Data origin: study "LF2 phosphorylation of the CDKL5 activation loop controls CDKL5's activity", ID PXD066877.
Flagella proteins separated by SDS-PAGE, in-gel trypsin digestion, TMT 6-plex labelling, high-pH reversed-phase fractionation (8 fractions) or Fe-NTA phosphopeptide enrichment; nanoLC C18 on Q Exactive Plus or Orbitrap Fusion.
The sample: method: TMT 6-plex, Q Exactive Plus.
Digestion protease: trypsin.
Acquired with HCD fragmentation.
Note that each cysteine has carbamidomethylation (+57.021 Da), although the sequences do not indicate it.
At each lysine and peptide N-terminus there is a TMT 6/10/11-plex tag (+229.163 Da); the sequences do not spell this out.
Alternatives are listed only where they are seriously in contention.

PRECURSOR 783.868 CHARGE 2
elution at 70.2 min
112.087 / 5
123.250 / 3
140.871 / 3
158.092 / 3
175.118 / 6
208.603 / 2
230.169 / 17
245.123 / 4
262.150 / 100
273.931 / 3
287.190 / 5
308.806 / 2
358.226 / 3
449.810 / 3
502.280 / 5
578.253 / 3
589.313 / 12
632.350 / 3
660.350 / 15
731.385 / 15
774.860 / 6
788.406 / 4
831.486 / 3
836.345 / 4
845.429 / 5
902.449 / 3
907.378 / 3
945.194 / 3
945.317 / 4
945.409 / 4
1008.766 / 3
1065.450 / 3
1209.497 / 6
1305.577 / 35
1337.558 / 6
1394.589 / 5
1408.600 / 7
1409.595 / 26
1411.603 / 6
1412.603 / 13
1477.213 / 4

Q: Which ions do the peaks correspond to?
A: y1+ 175.118; y2+ 262.150; y6+ 578.253; y10+ 836.345; y11+ 907.378; y13+ 1065.450; y15+ 1209.497; b1+ 287.190; b2+ 358.226; b4+ 502.280; b5+ 589.313; b6+ 660.350; b7+ 731.385; b8+ 788.406; b9+ 845.429; b10+ 902.449; b15+ 1305.577; y1-NH3+ 158.092; y2-NH3+ 245.123; a6+ 632.350; precursor-H2O++ 774.860; imm(R-NH3) 112.087; intact tag 230.169

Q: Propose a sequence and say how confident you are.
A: GAGSSAAGGGSGSGDSR, probability 0.99

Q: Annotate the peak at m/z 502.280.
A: The signal at m/z 502.280 corresponds to b4+, namely the first 4 residues (GAGS), charge 1+.

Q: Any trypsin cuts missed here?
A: No missed cleavages.

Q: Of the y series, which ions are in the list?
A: y1, y2, y6, y10, y11, y13 and y15.

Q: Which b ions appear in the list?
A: b1, b2, b4, b5, b6, b7, b8, b9, b10 and b15.